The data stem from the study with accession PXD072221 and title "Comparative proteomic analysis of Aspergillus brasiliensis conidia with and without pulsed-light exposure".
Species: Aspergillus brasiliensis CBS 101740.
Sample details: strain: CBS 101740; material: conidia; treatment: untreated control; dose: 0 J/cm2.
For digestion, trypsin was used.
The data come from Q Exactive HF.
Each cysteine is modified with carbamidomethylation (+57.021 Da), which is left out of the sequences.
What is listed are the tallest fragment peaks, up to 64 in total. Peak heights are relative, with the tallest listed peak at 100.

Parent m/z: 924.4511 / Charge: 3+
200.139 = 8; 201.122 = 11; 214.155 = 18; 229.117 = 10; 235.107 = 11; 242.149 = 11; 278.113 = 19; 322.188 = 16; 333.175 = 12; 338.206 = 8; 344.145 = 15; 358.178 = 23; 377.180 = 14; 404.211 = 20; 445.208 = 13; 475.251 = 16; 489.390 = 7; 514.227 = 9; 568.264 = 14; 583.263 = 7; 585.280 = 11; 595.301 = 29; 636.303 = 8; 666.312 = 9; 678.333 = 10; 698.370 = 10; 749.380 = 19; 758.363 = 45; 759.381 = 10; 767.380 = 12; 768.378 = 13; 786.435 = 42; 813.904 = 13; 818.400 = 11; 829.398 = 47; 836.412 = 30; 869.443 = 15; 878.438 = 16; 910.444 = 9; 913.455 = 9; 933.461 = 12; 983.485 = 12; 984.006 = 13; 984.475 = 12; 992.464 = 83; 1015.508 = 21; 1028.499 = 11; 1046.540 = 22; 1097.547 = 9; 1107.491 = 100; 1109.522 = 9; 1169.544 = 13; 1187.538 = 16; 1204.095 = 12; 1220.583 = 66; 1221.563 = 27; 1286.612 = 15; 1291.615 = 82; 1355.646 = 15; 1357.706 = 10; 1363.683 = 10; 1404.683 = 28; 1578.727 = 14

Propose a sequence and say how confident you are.
AKFSSDLSPLM[Oxidation]SSLALDYAYCIFR (99%)

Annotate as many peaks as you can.
1107.491 y8, 992.464 y7, 1291.615 y10, 1220.583 y9, 829.398 y6, 758.363 y5, 836.412 b8, 595.301 y4, 1404.683 y11, 358.178 internal PLM[Oxidation], 1046.540 b10, 749.380 b7, 322.188 y2, 1286.612 y22++, 1169.544 y20++, 445.208 internal SPLM[Oxidation], 933.461 b9, 767.380 b15-H2O++, 818.400 b8-H2O, 235.107 internal FS, 201.122 internal LS, 229.117 internal DL, 200.139 b2, 636.303 b6

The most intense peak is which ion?
The peak at m/z 1107.491 belongs to y8, i.e. the last 8 residues (DYAYCIFR), charge 1+.

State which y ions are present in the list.
y2, y4, y5, y6, y7, y8, y9, y10, y11, y20 and y22.

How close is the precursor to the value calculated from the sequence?
The error is -1.1 ppm, given a calculated m/z of 924.4522.

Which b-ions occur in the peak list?
b2, b6, b7, b8, b9 and b10.